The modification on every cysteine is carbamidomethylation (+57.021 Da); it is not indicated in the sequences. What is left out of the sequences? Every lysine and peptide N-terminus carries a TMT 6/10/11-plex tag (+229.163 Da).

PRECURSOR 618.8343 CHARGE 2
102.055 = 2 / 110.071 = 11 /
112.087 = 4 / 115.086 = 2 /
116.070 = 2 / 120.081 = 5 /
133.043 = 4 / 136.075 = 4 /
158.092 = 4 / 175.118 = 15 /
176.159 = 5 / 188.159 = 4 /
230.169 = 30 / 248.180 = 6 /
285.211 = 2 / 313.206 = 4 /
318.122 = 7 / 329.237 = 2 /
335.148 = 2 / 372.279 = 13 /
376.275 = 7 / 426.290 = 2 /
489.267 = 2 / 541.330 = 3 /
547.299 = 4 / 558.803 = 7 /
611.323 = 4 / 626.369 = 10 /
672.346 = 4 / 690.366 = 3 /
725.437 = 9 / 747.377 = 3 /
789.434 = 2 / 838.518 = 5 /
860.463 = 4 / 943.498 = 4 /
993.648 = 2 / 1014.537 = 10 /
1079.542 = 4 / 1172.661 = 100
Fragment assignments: 175.118 (y1); 335.148 (y2); 547.299 (y4); 747.377 (y6); 860.463 (y7); 690.366 (b4); 789.434 (b5); 158.092 (y1-NH3); 318.122 (y2-NH3); 426.290 (b2-CH4SO); 626.369 (b4-CH4SO); 725.437 (b5-CH4SO); 838.518 (b6-CH4SO); 102.055 (Imm-E); 112.087 (Imm-R-NH3); 133.043 (Imm-C(cam)); 230.169 (intact tag)
Suggested sequence: M[Oxidation]IAEVLCR [fairly high]
Modifications: oxidation on M1 | Elemental formula: C49[13C]4H94N13[15N]O15S2 | Calculated monoisotopic mass: 1235.6569 Da | Source protein: LIM zinc-binding domain-containing protein (NEMVEDRAFT_v1g164443, A7RZ98) | Location: 1-8 | Taxon: Nematostella vectensis | Precursor neutral mass: 1235.654 Da | Order not shown by the fragments: A3-E4

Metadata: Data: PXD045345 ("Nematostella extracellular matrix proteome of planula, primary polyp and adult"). Origin (species): Nematostella vectensis. The sample: material: decellularized mesoglea (extracellular matrix). The digesting enzyme was trypsin. Run on Q Exactive.